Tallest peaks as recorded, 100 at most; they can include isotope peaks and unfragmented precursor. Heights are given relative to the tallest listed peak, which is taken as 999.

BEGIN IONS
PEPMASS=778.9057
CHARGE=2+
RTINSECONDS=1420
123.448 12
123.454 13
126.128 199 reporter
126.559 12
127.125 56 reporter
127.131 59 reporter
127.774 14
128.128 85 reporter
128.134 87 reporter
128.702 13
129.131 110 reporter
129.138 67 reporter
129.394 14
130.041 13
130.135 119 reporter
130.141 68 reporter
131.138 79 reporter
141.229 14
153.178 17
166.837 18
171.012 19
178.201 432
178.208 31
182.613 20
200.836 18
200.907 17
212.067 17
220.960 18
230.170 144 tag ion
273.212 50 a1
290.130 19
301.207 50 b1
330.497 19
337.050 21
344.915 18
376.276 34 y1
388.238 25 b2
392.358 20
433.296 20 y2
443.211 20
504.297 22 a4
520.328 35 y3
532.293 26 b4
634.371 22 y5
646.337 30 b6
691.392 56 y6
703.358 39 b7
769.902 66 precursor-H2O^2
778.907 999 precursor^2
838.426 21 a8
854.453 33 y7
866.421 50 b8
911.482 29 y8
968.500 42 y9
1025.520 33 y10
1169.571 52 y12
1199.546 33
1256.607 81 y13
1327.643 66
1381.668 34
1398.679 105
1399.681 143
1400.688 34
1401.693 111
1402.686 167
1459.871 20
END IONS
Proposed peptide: (tmt)-ASGSGGGYGGGSGK(tmt) (99%)
Modified residues: a TMT 6/10/11-plex tag on the N-terminus and a TMT 6/10/11-plex tag on K14 | Elemental formula: C59[13C]8H107N17[15N]2O23 | Precursor mass error: -1.8 ppm | Intensity explained: 65% | Bonds covered: 11 of 13 | Protein match: Keratin, type I cytoskeletal 9 (KRT9, P35527) | Location: 606-619 | Organism: Homo sapiens | Specificity: one end was not made by the enzyme

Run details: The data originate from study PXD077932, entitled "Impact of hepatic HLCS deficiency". Sample: Mus musculus. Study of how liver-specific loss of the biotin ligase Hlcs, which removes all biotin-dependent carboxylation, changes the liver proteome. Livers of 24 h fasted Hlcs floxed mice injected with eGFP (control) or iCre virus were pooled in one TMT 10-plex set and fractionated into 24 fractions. Experimental condition: run type: fraction series; material: liver; genotype: Hlcs floxed; time: 24 h fasted; tmt mix: eGFP-injected control and iCre-injected Hlcs liver knockout; fraction: 14. Protease for the digest: trypsin. Acquisition: HCD on Orbitrap Fusion Lumos.